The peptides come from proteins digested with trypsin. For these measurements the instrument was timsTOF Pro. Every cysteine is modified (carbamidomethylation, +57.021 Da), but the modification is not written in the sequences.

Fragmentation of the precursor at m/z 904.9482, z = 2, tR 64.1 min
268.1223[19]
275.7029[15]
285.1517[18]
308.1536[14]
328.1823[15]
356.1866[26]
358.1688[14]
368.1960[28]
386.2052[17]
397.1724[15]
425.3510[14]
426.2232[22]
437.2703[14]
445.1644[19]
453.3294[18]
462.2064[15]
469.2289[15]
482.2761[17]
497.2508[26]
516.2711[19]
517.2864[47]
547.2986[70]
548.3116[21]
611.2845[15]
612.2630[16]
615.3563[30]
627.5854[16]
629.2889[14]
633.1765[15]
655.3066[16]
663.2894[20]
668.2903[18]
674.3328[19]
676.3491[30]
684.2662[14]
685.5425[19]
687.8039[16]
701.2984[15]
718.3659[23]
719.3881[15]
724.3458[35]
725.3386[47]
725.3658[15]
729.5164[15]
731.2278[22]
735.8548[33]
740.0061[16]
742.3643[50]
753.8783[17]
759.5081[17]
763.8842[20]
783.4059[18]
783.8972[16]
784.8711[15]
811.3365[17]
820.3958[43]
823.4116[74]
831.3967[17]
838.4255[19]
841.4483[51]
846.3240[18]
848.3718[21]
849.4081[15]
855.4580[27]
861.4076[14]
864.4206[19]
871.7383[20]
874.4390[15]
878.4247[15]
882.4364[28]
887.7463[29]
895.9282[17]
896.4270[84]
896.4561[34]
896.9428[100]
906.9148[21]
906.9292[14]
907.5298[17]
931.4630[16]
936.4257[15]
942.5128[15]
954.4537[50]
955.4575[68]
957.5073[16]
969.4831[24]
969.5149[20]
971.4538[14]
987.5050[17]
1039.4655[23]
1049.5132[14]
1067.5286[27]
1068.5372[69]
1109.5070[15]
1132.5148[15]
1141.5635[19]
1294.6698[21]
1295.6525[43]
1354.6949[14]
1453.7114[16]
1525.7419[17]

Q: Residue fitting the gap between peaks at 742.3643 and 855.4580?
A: The spacing of 113.0937 matches leucine or isoleucine (L/I), whose residue mass is 113.0841.

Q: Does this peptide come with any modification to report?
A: Modifications to report: none.

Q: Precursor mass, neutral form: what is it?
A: Evaluating 2 × (m/z − 1.00728) gives 1807.882 Da.

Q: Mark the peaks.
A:
547.2986 y5
676.3491 y6
823.4116 y7
954.4537 y8
1067.5286 y9
1295.6525 y11
1453.7114 y13
285.1517 b3
356.1866 b4
629.2889 b7
742.3643 b8
855.4580 b9
936.4257 y8-18
469.2289 y8-17^2
1049.5132 y9-18
718.3659 y13-18^2
753.8783 y14-18^2
268.1223 b3-17
611.2845 b7-18
612.2630 b7-17
724.3458 b8-18
725.3386 b8-17
838.4255 b9-17
969.4831 b10-17
895.9282 precursor-18^2
896.4561 precursor-17^2

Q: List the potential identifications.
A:
1. GINAGTDILMFEGTELK	near certain, 99%